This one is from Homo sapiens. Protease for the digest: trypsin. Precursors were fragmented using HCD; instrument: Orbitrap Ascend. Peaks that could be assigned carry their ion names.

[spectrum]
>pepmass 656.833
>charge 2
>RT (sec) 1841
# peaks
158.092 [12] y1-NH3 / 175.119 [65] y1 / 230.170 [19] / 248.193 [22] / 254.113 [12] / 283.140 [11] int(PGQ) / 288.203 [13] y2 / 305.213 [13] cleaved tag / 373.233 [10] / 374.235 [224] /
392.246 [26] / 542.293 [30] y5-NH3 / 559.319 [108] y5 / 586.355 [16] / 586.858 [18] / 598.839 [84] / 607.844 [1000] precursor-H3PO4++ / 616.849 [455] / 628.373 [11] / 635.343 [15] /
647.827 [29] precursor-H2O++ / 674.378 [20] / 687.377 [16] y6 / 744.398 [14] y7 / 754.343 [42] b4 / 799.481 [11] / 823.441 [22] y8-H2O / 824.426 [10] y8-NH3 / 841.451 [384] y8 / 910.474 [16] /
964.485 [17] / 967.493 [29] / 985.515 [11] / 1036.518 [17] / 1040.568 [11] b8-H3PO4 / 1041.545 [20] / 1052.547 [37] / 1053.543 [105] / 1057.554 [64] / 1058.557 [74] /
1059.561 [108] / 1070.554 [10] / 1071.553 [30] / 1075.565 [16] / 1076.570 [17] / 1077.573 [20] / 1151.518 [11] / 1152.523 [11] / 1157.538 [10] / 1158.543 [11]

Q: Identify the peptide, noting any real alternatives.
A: (tmtpro)-S(ph)PGQPSSLR (99%)

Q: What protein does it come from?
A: KICSTOR complex protein SZT2 (SZT2, Q5T011), residues 1651 to 1659.

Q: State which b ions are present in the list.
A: b4.